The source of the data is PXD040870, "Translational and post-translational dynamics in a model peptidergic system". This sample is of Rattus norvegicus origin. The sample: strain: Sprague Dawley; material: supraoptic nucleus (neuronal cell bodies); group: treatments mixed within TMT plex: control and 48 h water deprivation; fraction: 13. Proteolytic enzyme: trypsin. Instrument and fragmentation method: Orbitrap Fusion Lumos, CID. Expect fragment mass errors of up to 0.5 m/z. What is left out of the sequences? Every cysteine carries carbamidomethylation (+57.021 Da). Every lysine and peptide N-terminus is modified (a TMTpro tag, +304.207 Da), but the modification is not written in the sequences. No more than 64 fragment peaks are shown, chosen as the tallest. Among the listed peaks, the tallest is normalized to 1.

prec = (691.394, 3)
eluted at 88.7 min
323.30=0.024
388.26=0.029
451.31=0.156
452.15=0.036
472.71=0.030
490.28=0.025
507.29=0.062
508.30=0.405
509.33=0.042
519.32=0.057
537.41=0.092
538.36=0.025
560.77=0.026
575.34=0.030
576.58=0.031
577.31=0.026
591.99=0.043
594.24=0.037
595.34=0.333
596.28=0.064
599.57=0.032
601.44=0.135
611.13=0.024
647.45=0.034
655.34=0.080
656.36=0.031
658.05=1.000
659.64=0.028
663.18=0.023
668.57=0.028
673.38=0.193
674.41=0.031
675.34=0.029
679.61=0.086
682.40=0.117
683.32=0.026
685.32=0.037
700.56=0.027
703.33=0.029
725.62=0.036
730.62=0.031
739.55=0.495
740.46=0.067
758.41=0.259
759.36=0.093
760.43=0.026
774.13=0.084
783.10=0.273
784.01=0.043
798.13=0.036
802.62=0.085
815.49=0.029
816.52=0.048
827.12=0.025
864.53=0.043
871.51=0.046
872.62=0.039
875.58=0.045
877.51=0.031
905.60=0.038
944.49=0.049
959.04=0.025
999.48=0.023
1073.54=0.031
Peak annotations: {"b9 2+": 658.05, "b10 2+": 739.55, "y2": 508.30, "y3": 595.34, "b11 2+": 783.10, "y4": 758.41, "y1": 451.31, "b8 2+": 601.44, "y4 13C": 759.36, "b7 2+": 537.41, "b12-H2O 2+": 802.62, "b11-H2O 2+": 774.13, "y3 13C": 596.28, "b6": 944.49, "b5": 816.52, "y5": 871.51, "y2 13C": 509.33, "y1 13C": 452.15, "b7": 1073.54, "b3": 575.34, "b6 2+": 472.71, "b4": 703.33, "y3-H2O": 577.31, "y2-H2O": 490.28, "y6": 999.48}
Ranking:
1) AAQQLQEQLYSGK, probability 0.99
Mods: only the fixed ones
Molecular formula: C79[13C]14H152N20[15N]4O28
Calculated monoisotopic mass: 2071.1559 Da
Share of listed intensity explained: 70%
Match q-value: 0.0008